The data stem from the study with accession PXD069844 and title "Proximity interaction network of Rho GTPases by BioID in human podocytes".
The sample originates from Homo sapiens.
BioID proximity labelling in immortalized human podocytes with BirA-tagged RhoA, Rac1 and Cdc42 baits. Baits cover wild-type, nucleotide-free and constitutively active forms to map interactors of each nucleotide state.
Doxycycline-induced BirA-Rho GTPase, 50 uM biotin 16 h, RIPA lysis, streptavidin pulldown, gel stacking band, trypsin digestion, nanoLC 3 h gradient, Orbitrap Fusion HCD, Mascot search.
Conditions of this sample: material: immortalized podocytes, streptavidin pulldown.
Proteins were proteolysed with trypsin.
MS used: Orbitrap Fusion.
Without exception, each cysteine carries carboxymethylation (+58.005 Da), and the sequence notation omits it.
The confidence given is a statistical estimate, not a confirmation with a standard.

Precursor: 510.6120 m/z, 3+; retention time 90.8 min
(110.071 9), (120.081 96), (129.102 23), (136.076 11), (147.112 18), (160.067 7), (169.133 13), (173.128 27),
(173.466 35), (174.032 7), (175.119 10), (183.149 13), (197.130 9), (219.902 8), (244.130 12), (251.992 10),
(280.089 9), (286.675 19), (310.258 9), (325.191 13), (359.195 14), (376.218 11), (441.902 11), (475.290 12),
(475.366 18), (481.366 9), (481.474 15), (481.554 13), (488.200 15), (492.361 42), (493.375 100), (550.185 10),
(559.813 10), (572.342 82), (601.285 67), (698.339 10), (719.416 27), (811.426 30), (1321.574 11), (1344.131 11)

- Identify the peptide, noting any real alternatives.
  #1 KDEDIPLFPVQTK, probability 0.99

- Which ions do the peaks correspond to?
  120.081 = F immonium, 129.102 = y1-H2O, 147.112 = y1, 169.133 = internal PV-CO, 197.130 = internal PV, 244.130 = b2, 286.675 = y5²⁺, 325.191 = internal PVQ, 359.195 = y3-NH3, 376.218 = y3, 475.290 = y4, 488.200 = b4, 572.342 = y5, 601.285 = b5, 698.339 = b6, 719.416 = y6, 811.426 = b7

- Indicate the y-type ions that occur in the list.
  y1, y3, y4, y5 and y6.

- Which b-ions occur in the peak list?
  b2, b4, b5, b6 and b7.

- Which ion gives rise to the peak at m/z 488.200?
  The peak at m/z 488.200 is assigned to b4, which represents the first 4 residues (KDED), charge 1+.